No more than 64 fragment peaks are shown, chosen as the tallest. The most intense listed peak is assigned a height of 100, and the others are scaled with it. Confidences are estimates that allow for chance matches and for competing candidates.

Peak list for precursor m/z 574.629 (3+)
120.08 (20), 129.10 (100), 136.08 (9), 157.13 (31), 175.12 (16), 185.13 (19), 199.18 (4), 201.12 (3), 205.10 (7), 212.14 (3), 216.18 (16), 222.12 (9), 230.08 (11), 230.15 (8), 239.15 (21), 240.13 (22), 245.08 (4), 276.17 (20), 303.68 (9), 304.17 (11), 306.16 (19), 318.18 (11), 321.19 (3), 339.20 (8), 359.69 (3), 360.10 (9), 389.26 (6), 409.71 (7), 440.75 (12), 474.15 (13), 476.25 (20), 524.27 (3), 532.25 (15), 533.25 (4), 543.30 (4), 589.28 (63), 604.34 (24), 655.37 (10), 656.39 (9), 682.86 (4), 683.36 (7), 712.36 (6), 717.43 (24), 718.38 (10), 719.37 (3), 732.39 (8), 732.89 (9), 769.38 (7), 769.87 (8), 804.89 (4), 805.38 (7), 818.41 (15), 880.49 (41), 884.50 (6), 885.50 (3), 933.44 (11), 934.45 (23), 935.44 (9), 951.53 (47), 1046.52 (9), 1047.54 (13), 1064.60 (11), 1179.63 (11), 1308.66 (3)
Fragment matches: 175.12 y1 | 276.17 y2 | 476.25 y4 | 604.34 y5 | 717.43 y6 | 880.49 y7 | 440.75 y7++ | 951.53 y8 | 1064.60 y9 | 1179.63 y10 | 712.36 y12++ | 769.38 y13++ | 804.89 y14++ | 185.13 b2 | 157.13 a2 | 360.10 int(DED) | 474.15 int(NDED) | 136.08 imm Y
Candidate: LANDEDIAYIKAETR
ID confidence: 0.99
Modified residues: none; Chemical formula: C74H120N20O27; Share of listed intensity explained: 36%; From protein: Phosphoribosylaminoimidazole-succinocarboxamide synthase (purC, Q8DWL6); Taxon: Streptococcus mutans; Residues whose order the peaks leave open: D4-E5, A12-E13

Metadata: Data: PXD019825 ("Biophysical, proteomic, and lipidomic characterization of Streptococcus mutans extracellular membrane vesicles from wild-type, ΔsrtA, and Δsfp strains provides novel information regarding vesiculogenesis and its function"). The biological material was derived from Streptococcus mutans serotype C. The sample: material: cytoplasmic membrane; medium: Terleckyj defined medium; genotype: wild type. Peptides were produced with trypsin as the protease. Mass spectrometer: Q Exactive HF.